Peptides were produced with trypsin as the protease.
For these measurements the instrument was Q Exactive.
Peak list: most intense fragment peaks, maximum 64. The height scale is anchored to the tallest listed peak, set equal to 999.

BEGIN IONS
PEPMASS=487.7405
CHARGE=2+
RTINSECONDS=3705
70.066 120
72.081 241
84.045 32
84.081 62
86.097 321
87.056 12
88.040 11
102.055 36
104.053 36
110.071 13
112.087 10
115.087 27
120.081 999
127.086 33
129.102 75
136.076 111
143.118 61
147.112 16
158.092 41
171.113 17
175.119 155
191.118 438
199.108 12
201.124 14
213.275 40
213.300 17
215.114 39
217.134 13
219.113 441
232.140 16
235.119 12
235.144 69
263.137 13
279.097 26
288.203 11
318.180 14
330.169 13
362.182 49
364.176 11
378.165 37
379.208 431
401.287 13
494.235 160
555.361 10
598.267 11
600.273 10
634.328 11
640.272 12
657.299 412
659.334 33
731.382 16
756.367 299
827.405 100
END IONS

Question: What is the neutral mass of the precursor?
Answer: A neutral mass of 973.466 Da follows from (m/z − 1.00728) × 2.

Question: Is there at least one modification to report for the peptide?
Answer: No, there is none to report.

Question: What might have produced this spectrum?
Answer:
1. FAVYDFGR: confident, 99%

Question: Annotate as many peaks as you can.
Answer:
y1	175.12
y2	232.14
y3	379.21
y4	494.24
y5	657.30
y6	756.37
y7	827.41
b2	219.11
b3	318.18
y1-NH3	158.09
y2-NH3	215.11
y3-NH3	362.18
y5-NH3	640.27
a2	191.12
internal AV-CO	143.12
internal AV	171.11
internal VY-CO	235.14
internal VY	263.14
internal YD	279.10
internal VYD	378.17
imm. V	72.08
imm. D	88.04
imm. R-NH3	112.09
imm. F	120.08
imm. Y	136.08

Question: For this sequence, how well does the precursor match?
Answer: Calculation gives m/z 487.7402, hence an error of +0.7 ppm.

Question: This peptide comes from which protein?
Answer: Mitochondrial dicarboxylate carrier (DPMN_027166, A0A9D4RD79), residues 82 to 89 (not unique: other genes encoding it, 1).